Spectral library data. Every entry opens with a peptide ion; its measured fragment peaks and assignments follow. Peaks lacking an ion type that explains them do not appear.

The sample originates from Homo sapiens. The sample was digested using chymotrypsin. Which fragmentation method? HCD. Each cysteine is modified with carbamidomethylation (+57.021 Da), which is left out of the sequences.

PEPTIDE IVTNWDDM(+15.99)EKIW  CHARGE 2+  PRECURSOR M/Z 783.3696
159.092|150 = imm(W),185.165|1000 = a(2),205.098|357 = y(1),213.160|625 = b(2),216.098|210 = TN internal
314.209|138 = b(3),318.182|201 = y(2),446.278|122 = y(3),507.141|84 = DDM(+15.99)E internal,614.332|72 = b(5)
672.815|73 = b(11)-NH3 2+,722.357|84 = y(5),774.860|74 = prec-NH3 2+,837.383|148 = y(6),934.400|189 = y(7)-H2O
952.411|301 = y(7),1074.491|67 = y(8)-CH4SO,1103.441|84 = b(9)-NH3,1120.468|106 = b(9),1138.490|306 = y(8)
1248.560|112 = b(10),1252.534|201 = y(9),1289.583|185 = y(10)-CH4SO,1353.582|497 = y(10),1361.644|102 = b(11)
Reliability: confident